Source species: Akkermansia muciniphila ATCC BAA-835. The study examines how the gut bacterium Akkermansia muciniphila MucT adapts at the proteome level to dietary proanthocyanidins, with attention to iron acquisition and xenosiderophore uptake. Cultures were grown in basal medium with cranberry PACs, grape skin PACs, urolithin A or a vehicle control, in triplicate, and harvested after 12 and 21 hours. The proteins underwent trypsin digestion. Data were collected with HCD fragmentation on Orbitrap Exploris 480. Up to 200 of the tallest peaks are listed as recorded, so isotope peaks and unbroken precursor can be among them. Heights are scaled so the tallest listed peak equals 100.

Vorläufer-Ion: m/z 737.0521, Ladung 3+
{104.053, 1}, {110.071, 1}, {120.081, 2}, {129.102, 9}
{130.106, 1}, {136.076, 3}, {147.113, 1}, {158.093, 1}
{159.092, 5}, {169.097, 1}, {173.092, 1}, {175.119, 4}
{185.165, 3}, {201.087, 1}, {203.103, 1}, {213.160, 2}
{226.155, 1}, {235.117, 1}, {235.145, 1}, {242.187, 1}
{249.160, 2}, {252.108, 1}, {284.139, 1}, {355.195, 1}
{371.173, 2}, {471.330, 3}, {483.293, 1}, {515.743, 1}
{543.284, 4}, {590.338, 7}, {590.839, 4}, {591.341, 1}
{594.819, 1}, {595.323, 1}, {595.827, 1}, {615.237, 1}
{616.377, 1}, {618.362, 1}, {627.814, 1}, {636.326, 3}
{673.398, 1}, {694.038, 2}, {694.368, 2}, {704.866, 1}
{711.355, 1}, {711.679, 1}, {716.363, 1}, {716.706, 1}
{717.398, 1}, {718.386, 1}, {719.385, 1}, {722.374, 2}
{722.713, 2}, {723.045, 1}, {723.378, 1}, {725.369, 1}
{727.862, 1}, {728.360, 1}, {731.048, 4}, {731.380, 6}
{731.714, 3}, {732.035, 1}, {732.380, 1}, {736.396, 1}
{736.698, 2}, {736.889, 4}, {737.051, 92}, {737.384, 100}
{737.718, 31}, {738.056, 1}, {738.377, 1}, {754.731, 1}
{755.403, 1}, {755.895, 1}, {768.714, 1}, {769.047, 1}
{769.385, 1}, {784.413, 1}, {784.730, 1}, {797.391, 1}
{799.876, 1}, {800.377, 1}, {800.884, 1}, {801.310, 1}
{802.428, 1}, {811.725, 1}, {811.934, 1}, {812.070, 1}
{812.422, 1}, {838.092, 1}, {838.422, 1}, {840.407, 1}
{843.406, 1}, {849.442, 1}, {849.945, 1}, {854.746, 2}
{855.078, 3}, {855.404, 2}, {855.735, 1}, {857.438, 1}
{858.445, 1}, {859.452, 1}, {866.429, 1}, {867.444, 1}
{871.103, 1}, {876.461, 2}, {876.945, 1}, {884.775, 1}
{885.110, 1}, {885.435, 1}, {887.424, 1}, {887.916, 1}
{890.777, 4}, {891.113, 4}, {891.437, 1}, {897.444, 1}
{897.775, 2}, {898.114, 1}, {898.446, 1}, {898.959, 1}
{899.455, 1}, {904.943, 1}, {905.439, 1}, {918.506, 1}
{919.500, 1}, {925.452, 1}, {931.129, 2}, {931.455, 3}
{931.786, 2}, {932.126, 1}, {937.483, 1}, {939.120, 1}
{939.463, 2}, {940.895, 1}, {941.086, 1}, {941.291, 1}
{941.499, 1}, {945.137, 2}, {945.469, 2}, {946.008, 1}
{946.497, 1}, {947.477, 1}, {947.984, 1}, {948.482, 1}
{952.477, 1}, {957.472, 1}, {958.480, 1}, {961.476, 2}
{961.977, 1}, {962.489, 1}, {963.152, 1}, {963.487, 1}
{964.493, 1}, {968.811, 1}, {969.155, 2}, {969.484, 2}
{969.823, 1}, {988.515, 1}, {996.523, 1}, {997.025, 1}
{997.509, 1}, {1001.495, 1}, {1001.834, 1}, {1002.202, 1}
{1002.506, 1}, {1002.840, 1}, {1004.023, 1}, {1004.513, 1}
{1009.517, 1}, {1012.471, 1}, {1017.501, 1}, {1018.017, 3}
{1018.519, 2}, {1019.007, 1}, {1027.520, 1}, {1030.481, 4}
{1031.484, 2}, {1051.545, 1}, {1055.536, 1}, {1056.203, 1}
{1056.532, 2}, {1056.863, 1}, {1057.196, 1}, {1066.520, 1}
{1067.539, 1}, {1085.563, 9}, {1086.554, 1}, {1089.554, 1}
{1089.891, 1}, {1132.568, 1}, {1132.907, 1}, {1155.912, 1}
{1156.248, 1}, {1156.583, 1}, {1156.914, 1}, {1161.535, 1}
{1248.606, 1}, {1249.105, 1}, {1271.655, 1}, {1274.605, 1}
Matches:
1. EATRELTNDMIYRGGTLLR (prob. 99%)
Intensity explained: 63% | Cleavages seen: 13 of 18 | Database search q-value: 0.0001 | Protein match: 6-phosphofructokinase (Amuc_0210, B2UMA5) | Precursor neutral mass: 2208.134 Da | Stretches of unproven order: T3-R4, N8-D9, Y12-R13, G14-T16
Fragment ions:
104.053: imm M
136.076: imm Y
158.093: y1-17
173.092: a2
175.119: y1
201.087: b2
515.743: b9^2
590.338: y10^2
590.839: y10^2 isotope
591.341: y10^2 2nd isotope
616.377: y6
694.038: y18^3
694.368: y18^3 isotope
704.866: y12^2
731.048: p-18^3
731.380: p-18^3 isotope
731.714: p-18^3 2nd isotope
737.051: p^3
737.384: p^3 isotope
737.718: p^3 2nd isotope
738.056: p^3 3rd isotope
755.403: y13^2
797.391: b13^2
811.934: y14^2
867.444: y15-18^2
876.461: y15^2
897.444: b8-18
904.943: b16^2
905.439: b16^2 isotope
918.506: y8-17
946.008: y16-17^2
952.477: b17-18^2
961.476: b17^2
961.977: b17^2 isotope
996.523: y17-17^2
997.025: y17-17^2 isotope
1009.517: b18-17^2
1012.471: b9-18
1018.017: b18^2
1018.519: b18^2 isotope
1030.481: b9
1031.484: b9 isotope
1161.535: b10
1274.605: b11
Probable co-eluting peptide: TTWPWESDPKVK [z=2] - y1 147.113, b2 203.103, y4 471.330, y7 802.428, y8 988.515, y9 1085.563